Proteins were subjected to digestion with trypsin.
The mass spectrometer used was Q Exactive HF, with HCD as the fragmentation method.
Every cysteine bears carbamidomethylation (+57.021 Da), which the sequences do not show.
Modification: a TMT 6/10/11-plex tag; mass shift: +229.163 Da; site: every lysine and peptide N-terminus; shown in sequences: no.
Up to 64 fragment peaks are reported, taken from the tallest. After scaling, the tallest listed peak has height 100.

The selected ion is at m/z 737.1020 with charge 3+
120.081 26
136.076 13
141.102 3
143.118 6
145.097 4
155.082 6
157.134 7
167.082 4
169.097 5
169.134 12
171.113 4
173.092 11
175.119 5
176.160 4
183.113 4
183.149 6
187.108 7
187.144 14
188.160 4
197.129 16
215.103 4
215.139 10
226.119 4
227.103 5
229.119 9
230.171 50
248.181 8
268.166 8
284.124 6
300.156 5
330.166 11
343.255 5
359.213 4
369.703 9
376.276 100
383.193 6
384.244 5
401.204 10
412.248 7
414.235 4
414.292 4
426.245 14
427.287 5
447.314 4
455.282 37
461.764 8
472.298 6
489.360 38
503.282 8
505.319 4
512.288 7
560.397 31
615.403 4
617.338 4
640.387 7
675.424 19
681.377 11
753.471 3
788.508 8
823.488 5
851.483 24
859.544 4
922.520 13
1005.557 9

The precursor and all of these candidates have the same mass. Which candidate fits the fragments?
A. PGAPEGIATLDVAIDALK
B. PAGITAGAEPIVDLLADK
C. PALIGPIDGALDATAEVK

Selected: A, PGAPEGIATLDVAIDALK.

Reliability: 0.99
Annotation: y(1)+ at 376.276, whole tag at 230.171, y(2)+ at 489.360, b(3)+ at 455.282, y(3)+ at 560.397, b(7)+ at 851.483, y(4)+ at 675.424, internal-TL-H2O at 197.129, internal-TL-CO at 187.144, b(8)+ at 922.520, internal-TLD at 330.166, b(5)+ at 681.377, internal-AT at 173.092, internal-ATLD at 401.204, internal-TL at 215.139, internal-LD at 229.119, b(9)-H2O+ at 1005.557, y(5)+ at 788.508, internal-DV-CO at 187.108, internal-GI-CO at 143.118, internal-PEG at 284.124, internal-AT-H2O at 155.082, b(2)+ at 384.244, a(3)+ at 427.287, internal-PE at 227.103, internal-AP at 169.097, a(7)+ at 823.488, internal-EGI at 300.156, internal-GI at 171.113, internal-GAP at 226.119, y(6)+ at 859.544, internal-DV at 215.103, internal-AT-CO at 145.097, internal-AP-CO at 141.102